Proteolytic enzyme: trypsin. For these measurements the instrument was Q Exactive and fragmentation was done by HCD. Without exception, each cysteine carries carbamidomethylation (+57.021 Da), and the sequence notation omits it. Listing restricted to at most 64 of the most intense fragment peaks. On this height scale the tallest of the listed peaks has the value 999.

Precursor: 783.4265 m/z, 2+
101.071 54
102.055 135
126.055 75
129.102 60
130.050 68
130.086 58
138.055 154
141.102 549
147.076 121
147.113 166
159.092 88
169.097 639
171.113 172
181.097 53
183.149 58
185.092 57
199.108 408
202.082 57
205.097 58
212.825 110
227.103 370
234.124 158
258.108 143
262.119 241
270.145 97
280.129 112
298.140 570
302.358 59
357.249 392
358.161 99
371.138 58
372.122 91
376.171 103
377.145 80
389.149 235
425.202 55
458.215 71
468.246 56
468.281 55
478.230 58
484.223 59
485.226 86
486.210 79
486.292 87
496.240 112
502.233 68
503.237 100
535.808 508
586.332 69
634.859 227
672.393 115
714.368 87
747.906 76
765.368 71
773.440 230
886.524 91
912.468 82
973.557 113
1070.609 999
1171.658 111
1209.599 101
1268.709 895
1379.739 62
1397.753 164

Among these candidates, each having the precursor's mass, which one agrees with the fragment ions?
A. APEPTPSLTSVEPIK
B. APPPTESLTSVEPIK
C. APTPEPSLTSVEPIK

The answer is APEPTPSLTSVEPIK, option A. Counting the matched b and y ions gives 19 for A, 11 for B and 15 for C.

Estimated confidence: 99%
Fragment ions:
147.113: y1 +K
357.249: y3 +PI
486.292: y4 +E
672.393: y6 +SV
773.440: y7 +T
886.524: y8 +L
973.557: y9 +S
1070.609: y10 +P
535.808: y10^2
1171.658: y11 +T
586.332: y11^2
1268.709: y12 +P
634.859: y12^2
1397.753: y13 +E
747.906: y14^2 +P
169.097: b2 +AP
298.140: b3 +E
496.240: b5 +PT
1209.599: b12
129.102: y1-H2O
130.086: y1-NH3
468.281: y4-H2O
1379.739: y13-H2O
280.129: b3-H2O
478.230: b5-H2O
141.102: a2
270.145: a3
468.246: a5
171.113: int. PT-CO
181.097: int. PT-H2O
185.092: int. PS
199.108: int. PT
227.103: int. PE
425.202: int. PEPT
102.055: E immonium